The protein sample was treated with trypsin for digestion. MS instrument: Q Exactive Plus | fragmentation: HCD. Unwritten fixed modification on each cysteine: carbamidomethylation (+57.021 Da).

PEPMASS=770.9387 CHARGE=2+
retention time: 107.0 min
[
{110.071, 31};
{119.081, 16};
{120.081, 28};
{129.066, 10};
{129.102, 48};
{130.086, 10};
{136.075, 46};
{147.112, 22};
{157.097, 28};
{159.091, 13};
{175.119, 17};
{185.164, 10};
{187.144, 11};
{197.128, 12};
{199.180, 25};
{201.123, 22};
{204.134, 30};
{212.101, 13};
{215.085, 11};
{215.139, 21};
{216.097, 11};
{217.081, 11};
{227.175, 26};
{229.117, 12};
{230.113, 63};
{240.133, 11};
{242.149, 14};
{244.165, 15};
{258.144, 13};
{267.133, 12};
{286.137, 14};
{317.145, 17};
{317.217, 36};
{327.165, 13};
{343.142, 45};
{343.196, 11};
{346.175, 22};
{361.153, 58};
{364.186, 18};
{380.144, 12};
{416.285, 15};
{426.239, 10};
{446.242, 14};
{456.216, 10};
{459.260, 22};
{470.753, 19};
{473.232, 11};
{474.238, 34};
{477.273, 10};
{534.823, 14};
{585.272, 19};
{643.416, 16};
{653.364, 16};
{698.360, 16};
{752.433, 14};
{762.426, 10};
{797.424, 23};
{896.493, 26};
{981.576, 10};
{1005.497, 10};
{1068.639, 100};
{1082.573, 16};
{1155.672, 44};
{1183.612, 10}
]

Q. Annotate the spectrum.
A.
147.112 → y1
204.134 → y2
317.217 → y3
416.285 → y4
643.416 → y6
1068.639 → y10
534.823 → y10^2
1155.672 → y11
157.097 → b2
258.144 → b3
473.232 → b5
130.086 → y1-17
240.133 → b3-18
129.102 → a2
762.426 → precursor-17^2
317.145 → internal TQS
653.364 → internal PSLQNL

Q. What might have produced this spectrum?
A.
#1 GVTQSPSLQNLVLGK (0.99)

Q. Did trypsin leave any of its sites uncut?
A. No missed cleavages.

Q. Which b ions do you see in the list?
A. b2, b3 and b5.

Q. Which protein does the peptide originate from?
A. Elongation factor Ts, mitochondrial (Tsfm, Q9CZR8), residues 218 to 232.